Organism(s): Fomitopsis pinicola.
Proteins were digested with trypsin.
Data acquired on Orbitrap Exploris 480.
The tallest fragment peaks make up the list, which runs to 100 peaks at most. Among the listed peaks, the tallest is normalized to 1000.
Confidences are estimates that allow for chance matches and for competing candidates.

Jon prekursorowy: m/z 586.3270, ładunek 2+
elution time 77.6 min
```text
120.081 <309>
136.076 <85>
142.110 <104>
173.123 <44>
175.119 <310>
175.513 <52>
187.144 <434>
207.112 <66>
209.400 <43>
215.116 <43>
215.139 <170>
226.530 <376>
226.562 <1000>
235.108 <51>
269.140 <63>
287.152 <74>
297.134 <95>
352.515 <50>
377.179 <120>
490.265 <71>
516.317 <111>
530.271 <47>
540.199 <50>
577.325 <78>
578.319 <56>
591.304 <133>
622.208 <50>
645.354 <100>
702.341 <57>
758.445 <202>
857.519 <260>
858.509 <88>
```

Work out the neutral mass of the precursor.
Using (m/z − 1.00728) × 2, the mass is 1170.639 Da.

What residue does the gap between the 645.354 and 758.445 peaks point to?
The gap equals 113.091 and corresponds to leucine or isoleucine (L/I), which has a residue mass of 113.084.

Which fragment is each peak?
y(1) at 175.119, y(4) at 516.317, y(5) at 645.354, y(6) at 758.445, y(7) at 857.519, b(2)-18 at 297.134, a(2) at 287.152, p-18^2 at 577.325

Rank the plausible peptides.
QWVLEEVIR (high, 99%)

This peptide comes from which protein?
Selenoprotein O (DAEQUDRAFT_704259, A0A165TAS3, Daedalea quercina), residues 649 to 657 (other genes whose proteins hold it: 1).

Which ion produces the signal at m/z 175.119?
m/z 175.119 is assigned as y(1), that is, the last residue (R), charge 1+.